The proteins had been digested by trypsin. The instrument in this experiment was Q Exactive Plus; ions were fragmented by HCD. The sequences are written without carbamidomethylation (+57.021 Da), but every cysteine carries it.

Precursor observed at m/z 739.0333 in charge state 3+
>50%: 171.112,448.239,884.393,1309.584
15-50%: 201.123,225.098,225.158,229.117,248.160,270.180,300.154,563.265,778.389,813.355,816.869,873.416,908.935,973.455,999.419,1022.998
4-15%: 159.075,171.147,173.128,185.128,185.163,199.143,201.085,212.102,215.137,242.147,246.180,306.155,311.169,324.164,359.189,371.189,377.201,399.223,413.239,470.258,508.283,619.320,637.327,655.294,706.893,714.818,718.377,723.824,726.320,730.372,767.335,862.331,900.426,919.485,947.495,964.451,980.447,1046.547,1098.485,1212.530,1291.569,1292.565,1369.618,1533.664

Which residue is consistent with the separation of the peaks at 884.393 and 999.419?
That is a gap of 115.026, so it matches asparagine (N) with deamidation (residue mass 115.027).

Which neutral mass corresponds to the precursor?
With 1.00728 as the proton mass, (m/z − 1.00728) × 3 = 2214.078 Da.

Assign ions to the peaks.
y2 +TK at 248.160, y3 +E at 377.201, y4 +A at 448.239, y5 +N[Deamidated] at 563.265, y6 +Y at 726.320, y7 +S at 813.355, y8 +A at 884.393, y9 +N[Deamidated] at 999.419, y10 +V at 1098.485, y11 +N at 1212.530, y12 +P at 1309.584, y12²⁺ at 655.294, y13²⁺ +H at 723.824, y14 +S at 1533.664, y14²⁺ at 767.335, y15²⁺ +V at 816.869, y16²⁺ +L at 873.416, y17²⁺ +A at 908.935, y18²⁺ +E at 973.455, y19²⁺ +V at 1022.998, b2 +AV at 171.112, b3 +V at 270.180, b4 +E at 399.223, b5 +A at 470.258, y3-H2O at 359.189, y12-H2O at 1291.569, y12-NH3 at 1292.565, y13-H2O²⁺ at 714.818, y17-NH3²⁺ at 900.426, y18-H2O²⁺ at 964.451, int AS at 159.075, int VV-CO at 171.147, int AL at 185.128, int VV at 199.143, int EA at 201.085, int VE-CO at 201.123, int PN at 212.102, int SH at 225.098, int VE at 229.117, int VEA at 300.154, int VSH-H2O at 306.155, int PNV at 311.169, int VSH at 324.164, int VEAL at 413.239

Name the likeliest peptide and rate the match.
#1 AVVEALVSHPNVN[Deamidated]ASYN[Deamidated]AETK [firm, 99%]

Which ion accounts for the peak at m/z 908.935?
It is y17²⁺ at m/z 908.935: the last 17 residues (ALVSHPNVNASYNAETK), charge 2+.